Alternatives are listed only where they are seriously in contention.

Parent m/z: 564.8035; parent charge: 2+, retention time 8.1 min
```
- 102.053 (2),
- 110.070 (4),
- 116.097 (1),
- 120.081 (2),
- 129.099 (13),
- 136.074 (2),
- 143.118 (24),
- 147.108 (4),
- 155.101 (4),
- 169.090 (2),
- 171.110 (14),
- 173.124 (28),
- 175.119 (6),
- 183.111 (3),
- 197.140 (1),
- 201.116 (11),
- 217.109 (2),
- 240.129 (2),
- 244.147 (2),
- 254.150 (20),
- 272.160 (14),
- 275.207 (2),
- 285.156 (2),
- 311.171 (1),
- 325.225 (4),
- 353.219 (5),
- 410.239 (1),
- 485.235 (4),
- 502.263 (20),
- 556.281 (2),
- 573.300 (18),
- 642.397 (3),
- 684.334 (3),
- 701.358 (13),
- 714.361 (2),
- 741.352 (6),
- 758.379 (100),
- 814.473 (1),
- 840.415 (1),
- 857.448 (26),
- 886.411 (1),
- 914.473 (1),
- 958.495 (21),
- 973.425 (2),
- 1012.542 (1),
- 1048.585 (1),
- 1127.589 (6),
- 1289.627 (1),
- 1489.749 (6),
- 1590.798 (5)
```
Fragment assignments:
m/z 175.119: y1 +R
m/z 502.263: y4 +PTE
m/z 573.300: y5 +A
m/z 701.358: y6 +Q
m/z 758.379: y7 +G
m/z 857.448: y8 +V
m/z 958.495: y9 +T
m/z 272.160: b3 +GIT
m/z 485.235: y4-NH3
m/z 684.334: y6-NH3
m/z 741.352: y7-NH3
m/z 840.415: y8-NH3
m/z 254.150: b3-H2O
m/z 353.219: b4-H2O
m/z 410.239: b5-H2O
m/z 143.118: a2
m/z 285.156: internal-VGQ
Peptide: GITVGQAPTER
Match probability: 0.99
Next best: -
Modifications: none | Elemental formula: C47H81N15O17 | Mass error: -0.9 ppm | Matched intensity: 67% | Bonds covered: 7 of 10 | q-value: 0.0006

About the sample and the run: Protein cleavage by trypsin.